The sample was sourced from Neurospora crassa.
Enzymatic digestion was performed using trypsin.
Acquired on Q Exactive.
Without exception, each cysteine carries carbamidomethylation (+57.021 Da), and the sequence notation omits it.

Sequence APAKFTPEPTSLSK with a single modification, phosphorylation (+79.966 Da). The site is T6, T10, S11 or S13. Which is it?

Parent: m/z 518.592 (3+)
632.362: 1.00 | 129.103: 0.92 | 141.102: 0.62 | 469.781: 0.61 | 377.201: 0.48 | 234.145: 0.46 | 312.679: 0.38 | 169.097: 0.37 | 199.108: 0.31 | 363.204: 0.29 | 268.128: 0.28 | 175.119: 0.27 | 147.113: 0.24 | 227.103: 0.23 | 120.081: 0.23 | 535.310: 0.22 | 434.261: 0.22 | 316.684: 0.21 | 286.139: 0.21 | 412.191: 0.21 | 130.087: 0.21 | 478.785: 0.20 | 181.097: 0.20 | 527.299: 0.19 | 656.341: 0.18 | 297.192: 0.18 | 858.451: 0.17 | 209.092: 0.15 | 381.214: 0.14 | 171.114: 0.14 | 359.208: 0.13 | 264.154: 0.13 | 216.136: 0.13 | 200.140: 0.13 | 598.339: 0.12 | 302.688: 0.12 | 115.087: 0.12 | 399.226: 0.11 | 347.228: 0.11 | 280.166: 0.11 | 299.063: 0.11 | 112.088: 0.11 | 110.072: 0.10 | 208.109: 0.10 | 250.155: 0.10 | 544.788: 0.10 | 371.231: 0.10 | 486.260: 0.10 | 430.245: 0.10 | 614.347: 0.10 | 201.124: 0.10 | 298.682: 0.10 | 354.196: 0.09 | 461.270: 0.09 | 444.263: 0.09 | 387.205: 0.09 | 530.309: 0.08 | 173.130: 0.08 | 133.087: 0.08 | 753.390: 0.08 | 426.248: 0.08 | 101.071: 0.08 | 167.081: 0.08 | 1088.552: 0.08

ion(s): y6++ at 316.684, y5 at 535.310 and y6 at 632.362 | fits: T6 | does not fit: T10. Looking at y4 at 434.261, y5 at 535.310 and y6 at 632.362, the match is with T6, not with S11. Ion evidence (y2 at 234.145, y5 at 535.310 and y6 at 632.362) fits T6, not S13. The modification is located at T6, i.e. APAKFT(ph)PEPTSLSK.

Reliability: 0.99
Labelled peaks: 632.362 y6, 129.103 y1-H2O, 141.102 a2, 234.145 y2, 169.097 b2, 268.128 internal PTS-H2O, 147.113 y1, 120.081 imm F, 535.310 y5, 434.261 y4, 316.684 y6++, 286.139 internal PTS, 130.087 y1-NH3, 297.192 internal PAK, 858.451 y8, 216.136 y2-H2O, 598.339 b6-H3PO4, 399.226 internal PTSL, 347.228 y3, 544.788 y10-H3PO4++, 614.347 y6-H2O, 444.263 internal PAKF